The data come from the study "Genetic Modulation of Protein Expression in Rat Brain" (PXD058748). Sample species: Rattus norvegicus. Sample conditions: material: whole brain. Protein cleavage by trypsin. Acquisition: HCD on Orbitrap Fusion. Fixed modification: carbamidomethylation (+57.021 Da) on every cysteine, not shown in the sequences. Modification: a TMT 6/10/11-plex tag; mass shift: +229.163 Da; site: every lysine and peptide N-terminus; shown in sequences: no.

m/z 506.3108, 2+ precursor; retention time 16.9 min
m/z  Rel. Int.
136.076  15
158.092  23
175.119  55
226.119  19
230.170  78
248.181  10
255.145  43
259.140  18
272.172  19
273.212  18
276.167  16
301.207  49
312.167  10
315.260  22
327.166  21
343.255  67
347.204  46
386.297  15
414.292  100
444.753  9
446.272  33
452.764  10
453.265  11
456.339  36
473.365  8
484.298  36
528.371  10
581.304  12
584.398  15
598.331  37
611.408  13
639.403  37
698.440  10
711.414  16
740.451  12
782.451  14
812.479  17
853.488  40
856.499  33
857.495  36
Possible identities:
- ALPQTPR (0.98)
Elemental formula: C42[13C]4H79N12[15N]O12
Matched intensity: 56%
Bond coverage: 5 of 6
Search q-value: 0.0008
Source protein: Serine/arginine repetitive matrix 2 (Srrm2, A0A8I6A2Y2)
Position in protein: 1447-1453
Observed mass: 1010.607 Da
Peak annotations:
414.292 b2
230.170 intact tag
175.119 y1
301.207 b1
347.204 y6-H2O 2+
255.145 y2-NH3
598.331 y5
639.403 b4
158.092 y1-NH3
327.166 PQT internal
272.172 y2
226.119 PQ internal
273.212 a1
711.414 y6
386.297 a2
611.408 a4
740.451 b5
581.304 y5-NH3